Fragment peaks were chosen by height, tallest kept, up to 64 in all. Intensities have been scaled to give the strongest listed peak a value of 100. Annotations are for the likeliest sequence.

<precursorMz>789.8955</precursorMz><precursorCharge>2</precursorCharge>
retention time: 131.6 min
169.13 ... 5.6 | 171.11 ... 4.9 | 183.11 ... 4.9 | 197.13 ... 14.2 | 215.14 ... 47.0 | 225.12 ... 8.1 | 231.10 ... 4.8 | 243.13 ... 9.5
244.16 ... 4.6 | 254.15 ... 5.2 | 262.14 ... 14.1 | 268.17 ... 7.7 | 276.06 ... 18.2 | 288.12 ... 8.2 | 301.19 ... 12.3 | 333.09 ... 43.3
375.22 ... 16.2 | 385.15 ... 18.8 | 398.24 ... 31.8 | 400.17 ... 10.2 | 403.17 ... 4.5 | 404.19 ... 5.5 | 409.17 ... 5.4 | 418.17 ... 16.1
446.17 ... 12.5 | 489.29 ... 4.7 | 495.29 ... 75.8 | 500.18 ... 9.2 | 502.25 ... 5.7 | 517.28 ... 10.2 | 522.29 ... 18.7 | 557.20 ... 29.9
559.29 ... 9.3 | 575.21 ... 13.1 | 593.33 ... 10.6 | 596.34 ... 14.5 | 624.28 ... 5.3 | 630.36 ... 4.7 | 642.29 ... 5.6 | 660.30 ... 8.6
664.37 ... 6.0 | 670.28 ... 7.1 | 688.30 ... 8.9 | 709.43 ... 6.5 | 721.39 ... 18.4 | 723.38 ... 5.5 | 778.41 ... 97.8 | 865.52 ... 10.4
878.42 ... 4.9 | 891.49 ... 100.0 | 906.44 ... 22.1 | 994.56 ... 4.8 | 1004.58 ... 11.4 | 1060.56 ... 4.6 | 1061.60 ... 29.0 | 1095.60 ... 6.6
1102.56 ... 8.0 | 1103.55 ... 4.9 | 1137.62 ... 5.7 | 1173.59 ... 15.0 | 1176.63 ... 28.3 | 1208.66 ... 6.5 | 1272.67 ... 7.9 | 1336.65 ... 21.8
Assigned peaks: a2 (215.14) | b2-H2O (225.12) | b2 (243.13) | y2 (262.14) | internal C[Carbamidomethyl]D (276.06) | internal C[Carbamidomethyl]DG (333.09) | y3 (375.22) | b3-H2O (385.15) | b3 (403.17) | b4-H2O (500.18) | y4 (522.29) | b5-H2O (557.20) | b5 (575.21) | y5 (593.33) | a6 (660.30) | y6 (664.37) | b6-H2O (670.28) | b6 (688.30) | y7 (721.39) | y8 (778.41) | y9 (891.49) | y10 (1004.58) | y11 (1061.60) | y12 (1176.63) | y13 (1336.65)
Leading candidate: EIC[Carbamidomethyl]DGILGGAAFLDK
Match confidence: 99%
PTMs: carbamidomethylation on C3; Chemical formula: C69H111N17O23S; Theoretical neutral mass: 1577.7759 Da; Error: +0.3 ppm; Protein: Uncharacterized protein (aq_390, O66711); Protein positions: 116-130; Neutral mass: 1577.776 Da; Order not fixed by the main ion series: E1-I2, D14-K15
Likely also present: LGPAGYSPYPVAVTEGVLTPPPGK [z=3] - b2 (171.11) | b3 (268.17) | y3 (301.19) | y4 (398.24) | y5 (495.29) | b6 (559.29) | y6 (596.34) | y7 (709.43) | y9 (865.52) | b9 (906.44) | y10 (994.56) | y11 (1095.60) | b11 (1102.56) | b12 (1173.59) | b13 (1272.67)

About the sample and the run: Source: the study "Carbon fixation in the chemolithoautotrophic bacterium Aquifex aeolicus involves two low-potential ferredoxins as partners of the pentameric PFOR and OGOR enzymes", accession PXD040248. Taxonomy: Aquifex aeolicus. Sample details: strain: VF5; material: cells; medium: SME mineral medium with thiosulfate under H2/CO2; time: late exponential phase; extract: total protein extract (5% SDS), S-Trap digestion. The protease here was trypsin. Fragment spectra were generated by HCD and measured on Q Exactive.